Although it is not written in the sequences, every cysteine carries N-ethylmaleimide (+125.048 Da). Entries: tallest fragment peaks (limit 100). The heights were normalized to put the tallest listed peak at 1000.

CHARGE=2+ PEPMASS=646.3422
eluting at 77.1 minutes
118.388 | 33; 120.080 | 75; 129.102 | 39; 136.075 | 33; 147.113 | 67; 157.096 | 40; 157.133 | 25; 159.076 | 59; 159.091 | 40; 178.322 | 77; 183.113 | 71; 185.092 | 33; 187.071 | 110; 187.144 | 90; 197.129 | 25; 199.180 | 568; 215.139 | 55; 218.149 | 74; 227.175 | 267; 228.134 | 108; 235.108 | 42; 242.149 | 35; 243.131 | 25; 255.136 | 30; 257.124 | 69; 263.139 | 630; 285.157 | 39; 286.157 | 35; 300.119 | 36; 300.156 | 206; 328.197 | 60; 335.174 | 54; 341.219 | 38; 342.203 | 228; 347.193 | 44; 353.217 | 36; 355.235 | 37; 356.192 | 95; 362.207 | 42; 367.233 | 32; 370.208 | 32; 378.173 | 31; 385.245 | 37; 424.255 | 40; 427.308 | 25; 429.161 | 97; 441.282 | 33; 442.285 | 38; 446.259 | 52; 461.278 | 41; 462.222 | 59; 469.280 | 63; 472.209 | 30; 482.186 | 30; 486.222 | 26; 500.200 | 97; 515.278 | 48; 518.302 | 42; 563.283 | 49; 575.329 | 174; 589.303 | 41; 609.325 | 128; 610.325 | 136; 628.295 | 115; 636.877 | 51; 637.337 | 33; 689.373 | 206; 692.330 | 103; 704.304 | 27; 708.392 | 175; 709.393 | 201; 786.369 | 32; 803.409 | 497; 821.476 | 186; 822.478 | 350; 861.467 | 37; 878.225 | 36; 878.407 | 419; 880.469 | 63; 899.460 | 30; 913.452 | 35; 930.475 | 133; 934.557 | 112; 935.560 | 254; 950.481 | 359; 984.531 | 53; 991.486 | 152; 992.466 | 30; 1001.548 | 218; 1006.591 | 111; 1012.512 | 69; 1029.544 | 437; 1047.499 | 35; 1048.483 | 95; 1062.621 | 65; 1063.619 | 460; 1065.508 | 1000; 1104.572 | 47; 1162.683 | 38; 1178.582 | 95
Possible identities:
* LLDFNNGRVPF, probability 0.99
Formula: C60H90N16O16
Calculated monoisotopic mass: 1290.6721 Da
Precursor error: -1.7 ppm
Share of listed intensity explained: 47%
Bonds covered: 9 of 10
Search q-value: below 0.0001
Assignments: 120.08 is Imm-F; 197.13 is internal VP; 199.18 is a2; 227.18 is b2; 263.14 is y2; 342.20 is b3; 362.21 is y3; 515.28 is b9++; 518.30 is y4; 575.33 is y5; 637.34 is precursor-H2O++; 689.37 is y6; 803.41 is y7; 913.45 is b8-NH3; 930.48 is b8; 950.48 is y8; 1001.55 is a9; 1012.51 is b9-NH3; 1029.54 is b9; 1047.50 is y9-H2O; 1048.48 is y9-NH3; 1065.51 is y9; 1178.58 is y10

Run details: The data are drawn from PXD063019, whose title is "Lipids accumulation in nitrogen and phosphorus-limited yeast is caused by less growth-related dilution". Organisms in this study: Yarrowia lipolytica and Rhodotorula toruloides. The sample: strain: IFO0880; material: cells; method: label-free data-dependent acquisition, Orbitrap Fusion Lumos. The proteins were cleaved with trypsin. Ions fragmented via HCD.